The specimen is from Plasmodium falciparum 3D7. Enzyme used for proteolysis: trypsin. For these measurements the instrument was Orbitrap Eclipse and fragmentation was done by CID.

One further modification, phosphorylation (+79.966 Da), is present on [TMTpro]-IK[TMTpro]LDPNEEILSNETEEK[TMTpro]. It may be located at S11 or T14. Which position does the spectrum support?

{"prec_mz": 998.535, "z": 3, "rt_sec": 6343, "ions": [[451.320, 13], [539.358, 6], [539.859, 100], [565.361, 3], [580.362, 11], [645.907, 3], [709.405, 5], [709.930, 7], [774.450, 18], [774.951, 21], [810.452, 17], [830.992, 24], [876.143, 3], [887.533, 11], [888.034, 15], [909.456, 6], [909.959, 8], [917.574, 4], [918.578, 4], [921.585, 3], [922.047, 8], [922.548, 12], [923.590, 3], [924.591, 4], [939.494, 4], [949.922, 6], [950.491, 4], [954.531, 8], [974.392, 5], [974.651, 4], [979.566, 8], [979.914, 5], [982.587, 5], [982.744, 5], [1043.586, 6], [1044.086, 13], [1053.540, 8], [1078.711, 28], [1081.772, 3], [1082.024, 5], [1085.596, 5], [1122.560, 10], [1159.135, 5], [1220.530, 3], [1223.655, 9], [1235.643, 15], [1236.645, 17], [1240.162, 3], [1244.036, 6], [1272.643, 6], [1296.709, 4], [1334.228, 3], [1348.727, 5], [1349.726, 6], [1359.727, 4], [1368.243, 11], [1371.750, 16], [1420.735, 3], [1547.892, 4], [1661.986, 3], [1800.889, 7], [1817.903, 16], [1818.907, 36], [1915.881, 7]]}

The modification is assigned to S11: [TMTpro]-IK[TMTpro]LDPNEEILS[Phospho]NETEEK[TMTpro]. ion(s): y4 at 810.452, y5 at 939.494 and y6 at 1053.540 | fits: S11 | does not fit: T14.

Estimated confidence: 99%
Assigned peaks: 539.859 -> b4^2+, 1078.711 -> b4, 830.992 -> b9^2+, 774.951 -> b8^2+ isotope, 774.450 -> b8^2+, 810.452 -> y4, 1236.645 -> y8-H3PO4 isotope, 1817.903 -> y13-H3PO4, 888.034 -> b10^2+ isotope, 1235.643 -> y8-H3PO4, 1044.086 -> b13-H3PO4^2+ isotope, 451.320 -> y1, 922.548 -> b11-H3PO4^2+ isotope, 580.362 -> y2, 887.533 -> b10^2+, 1122.560 -> y7-H3PO4, 922.047 -> b11-H3PO4^2+, 909.959 -> y13-H3PO4^2+ isotope, 1053.540 -> y6, 709.930 -> b7^2+, 1915.881 -> y13, 1349.726 -> y9-H3PO4 isotope, 909.456 -> y13-H3PO4^2+, 1043.586 -> b13-H3PO4^2+, 709.405 -> y3, 1348.727 -> y9-H3PO4, 939.494 -> y5, 1547.892 -> b8, 1220.530 -> y7